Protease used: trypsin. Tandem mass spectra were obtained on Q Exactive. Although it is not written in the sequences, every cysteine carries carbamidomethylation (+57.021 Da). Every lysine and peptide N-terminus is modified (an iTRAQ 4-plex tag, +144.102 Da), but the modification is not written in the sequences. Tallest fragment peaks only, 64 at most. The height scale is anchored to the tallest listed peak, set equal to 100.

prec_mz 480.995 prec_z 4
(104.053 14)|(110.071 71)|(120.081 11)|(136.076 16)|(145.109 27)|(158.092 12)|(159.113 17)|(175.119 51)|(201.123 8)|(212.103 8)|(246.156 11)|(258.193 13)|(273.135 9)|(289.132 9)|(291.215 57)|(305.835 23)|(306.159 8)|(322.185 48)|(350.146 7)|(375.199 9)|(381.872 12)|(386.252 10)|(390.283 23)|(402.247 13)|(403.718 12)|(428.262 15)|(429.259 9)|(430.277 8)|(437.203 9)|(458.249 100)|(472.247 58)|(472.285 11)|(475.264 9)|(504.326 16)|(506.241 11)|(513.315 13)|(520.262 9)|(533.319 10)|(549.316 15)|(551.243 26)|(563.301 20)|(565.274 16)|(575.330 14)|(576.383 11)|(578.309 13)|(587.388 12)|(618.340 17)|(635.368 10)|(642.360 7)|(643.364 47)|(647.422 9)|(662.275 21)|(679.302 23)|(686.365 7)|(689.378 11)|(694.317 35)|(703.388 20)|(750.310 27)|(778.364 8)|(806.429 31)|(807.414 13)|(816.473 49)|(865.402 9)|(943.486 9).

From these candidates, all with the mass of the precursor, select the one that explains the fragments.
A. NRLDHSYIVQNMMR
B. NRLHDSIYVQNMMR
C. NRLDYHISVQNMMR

C, sequence NRLDYHISVQNMMR.

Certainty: high, 99%
Marked peaks:
104.053: immonium M
110.071: immonium H
136.076: immonium Y
145.109: tag ion
158.092: y1-NH3
175.119: y1
201.123: int. IS
289.132: y2-NH3
306.159: y2
322.185: b4++
381.872: b8+++
403.718: b5++
437.203: y3
472.247: b6++
551.243: y4
563.301: b8-H2O++
643.364: b4
662.275: y5-NH3
679.302: y5
778.364: y6
806.429: b5
865.402: y7
943.486: b6